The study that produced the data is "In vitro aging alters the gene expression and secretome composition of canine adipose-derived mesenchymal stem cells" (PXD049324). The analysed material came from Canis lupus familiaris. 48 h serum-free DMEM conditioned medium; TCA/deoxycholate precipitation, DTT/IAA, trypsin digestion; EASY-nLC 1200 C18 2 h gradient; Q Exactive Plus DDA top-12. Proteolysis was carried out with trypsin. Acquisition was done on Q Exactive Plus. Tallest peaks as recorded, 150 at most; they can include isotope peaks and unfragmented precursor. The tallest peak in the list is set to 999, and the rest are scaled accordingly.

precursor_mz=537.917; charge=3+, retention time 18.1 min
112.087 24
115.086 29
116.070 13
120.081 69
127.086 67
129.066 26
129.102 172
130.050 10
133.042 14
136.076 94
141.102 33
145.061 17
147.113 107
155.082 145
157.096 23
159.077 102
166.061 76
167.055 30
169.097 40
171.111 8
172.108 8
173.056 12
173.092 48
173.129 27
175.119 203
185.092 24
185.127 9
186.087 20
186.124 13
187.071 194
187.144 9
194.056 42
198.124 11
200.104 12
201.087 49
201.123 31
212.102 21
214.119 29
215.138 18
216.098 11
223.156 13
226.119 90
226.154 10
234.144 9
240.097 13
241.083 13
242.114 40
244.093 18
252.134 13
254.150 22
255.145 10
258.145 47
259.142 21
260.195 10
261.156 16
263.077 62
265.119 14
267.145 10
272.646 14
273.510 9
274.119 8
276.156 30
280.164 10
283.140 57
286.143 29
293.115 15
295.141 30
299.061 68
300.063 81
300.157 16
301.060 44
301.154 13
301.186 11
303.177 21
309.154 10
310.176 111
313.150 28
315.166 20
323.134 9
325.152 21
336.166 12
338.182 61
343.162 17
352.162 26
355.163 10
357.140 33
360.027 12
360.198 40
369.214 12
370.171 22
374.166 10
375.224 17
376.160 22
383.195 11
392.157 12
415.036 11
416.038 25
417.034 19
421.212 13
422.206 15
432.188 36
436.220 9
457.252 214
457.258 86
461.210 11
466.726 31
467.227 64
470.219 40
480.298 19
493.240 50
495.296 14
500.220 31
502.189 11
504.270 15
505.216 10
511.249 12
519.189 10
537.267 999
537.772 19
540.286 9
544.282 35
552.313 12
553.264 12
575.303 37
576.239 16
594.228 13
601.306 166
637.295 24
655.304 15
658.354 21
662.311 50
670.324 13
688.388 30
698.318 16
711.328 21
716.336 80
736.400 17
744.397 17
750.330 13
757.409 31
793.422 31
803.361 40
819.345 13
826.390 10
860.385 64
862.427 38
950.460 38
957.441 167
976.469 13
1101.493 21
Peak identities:
112.087 imm. R-NH3
159.077 a2
175.119 y1
187.071 b2
216.098 int AGS
226.119 int GPA
242.114 int GSP
254.150 int VGP
258.145 a3
272.646 y5 2+
283.140 int PGQ
286.143 b3
301.154 y6 2+
303.177 y2
313.150 int PAGS
315.166 a4
325.152 b4-H2O
343.162 b4
357.140 int PGSN[Deamidated]
360.198 y3
370.171 int SPGQ
383.195 int EVGP
422.206 b5-H2O
457.252 y4
467.227 int PAGSPG
470.219 y10-H2O 2+
493.240 b6-H2O
511.249 b6
544.282 y5
601.306 y6
637.295 b8-H2O
655.304 b8
698.318 y7-H2O
716.336 y7
803.361 y8
860.385 y9
957.441 y10
1101.493 y12
Match: GEVGPAGSPGSN[Deamidated]GSPGQR
Probability correct: 0.99
Other candidates: none close
Modifications: deamidation on N12 | Elemental formula: C64H102N22O27 | Calculated mass: 1610.7285 Da | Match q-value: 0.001 | Source protein: Collagen type III alpha 1 chain (COL3A1, A0A8C0MYN9) | Location: 351-368